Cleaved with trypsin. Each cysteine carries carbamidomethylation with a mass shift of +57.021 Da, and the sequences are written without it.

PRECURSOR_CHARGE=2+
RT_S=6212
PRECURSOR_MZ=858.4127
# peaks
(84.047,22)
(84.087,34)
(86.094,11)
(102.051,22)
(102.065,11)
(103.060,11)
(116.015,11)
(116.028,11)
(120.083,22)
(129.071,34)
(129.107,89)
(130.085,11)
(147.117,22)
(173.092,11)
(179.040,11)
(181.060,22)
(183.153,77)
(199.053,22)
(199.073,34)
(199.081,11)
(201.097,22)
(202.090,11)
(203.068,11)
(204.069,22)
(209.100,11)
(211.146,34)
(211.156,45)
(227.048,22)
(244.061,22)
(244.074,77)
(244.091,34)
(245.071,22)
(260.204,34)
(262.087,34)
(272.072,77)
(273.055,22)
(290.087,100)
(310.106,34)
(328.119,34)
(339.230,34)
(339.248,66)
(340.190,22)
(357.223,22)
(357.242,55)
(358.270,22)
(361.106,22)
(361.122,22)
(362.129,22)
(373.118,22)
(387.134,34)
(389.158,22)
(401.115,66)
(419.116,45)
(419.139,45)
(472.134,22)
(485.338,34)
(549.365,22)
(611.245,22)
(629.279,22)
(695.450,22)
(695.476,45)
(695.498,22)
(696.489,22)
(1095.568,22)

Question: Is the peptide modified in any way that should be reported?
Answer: No modifications to list.

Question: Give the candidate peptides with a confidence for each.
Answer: ECEAIECEPIKPLK (99%)

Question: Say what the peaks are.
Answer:
  86.094 L/I immonium
  102.051 a(1)
  130.085 y(1)-NH3
  147.117 y(1)
  260.204 y(2)
  262.087 a(2)
  272.072 b(2)-H2O
  290.087 b(2)
  340.190 internal EPI
  357.242 y(3)
  387.134 internal CEP
  401.115 b(3)-H2O
  419.116 b(3)
  472.134 b(4)-H2O
  485.338 y(4)
  549.365 internal PIKPL
  695.476 y(6)
  696.489 y(6) 13C
  1095.568 y(9)-H2O

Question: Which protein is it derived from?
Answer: NADH dehydrogenase (BIZ48_04810, A0A1Q9J9H5, Helicobacter pylori), residues 729 to 742.

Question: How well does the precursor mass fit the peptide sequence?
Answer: Calc. m/z 858.4208, error -9.4 ppm.